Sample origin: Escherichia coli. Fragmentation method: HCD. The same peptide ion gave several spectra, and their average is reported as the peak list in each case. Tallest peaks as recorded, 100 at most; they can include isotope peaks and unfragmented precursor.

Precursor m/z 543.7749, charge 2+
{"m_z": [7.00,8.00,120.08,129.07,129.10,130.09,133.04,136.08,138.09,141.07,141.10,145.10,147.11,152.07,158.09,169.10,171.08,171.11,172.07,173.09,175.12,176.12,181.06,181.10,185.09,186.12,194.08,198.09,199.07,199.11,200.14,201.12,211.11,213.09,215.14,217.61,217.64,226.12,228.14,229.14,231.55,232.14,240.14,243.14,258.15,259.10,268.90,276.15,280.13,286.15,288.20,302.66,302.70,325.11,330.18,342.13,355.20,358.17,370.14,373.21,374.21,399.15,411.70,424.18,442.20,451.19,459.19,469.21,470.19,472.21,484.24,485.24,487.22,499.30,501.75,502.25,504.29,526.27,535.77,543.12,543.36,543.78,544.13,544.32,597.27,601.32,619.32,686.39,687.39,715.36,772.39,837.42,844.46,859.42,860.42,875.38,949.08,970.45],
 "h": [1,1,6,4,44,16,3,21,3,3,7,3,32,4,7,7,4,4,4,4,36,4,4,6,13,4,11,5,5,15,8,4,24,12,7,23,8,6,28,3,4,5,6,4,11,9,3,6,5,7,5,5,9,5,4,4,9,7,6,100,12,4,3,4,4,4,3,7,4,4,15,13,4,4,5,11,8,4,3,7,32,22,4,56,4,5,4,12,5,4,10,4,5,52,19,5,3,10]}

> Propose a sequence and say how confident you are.
VQSGNVEPEK, almost certain

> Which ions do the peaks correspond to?
147.11: y1
276.15: y2
373.21: y3
502.25: y4
601.32: y5
715.36: y6
772.39: y7
859.42: y8
228.14: b2
129.10: y1-H2O
130.09: y1-NH3
258.15: y2-H2O
355.20: y3-H2O
484.24: y4-H2O
485.24: y4-NH3
970.45: y9-NH3
211.11: b2-NH3
469.21: b5-NH3
200.14: a2
543.78: precursor 2+
172.07: int. GN
259.10: int. SGN
358.17: int. SGNV
229.14: b2 iso1
374.21: y3 iso1
860.42: y8 iso1

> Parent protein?
Fe(3+) dicitrate transport protein FecA (fecA, P13036), residues 560 to 569.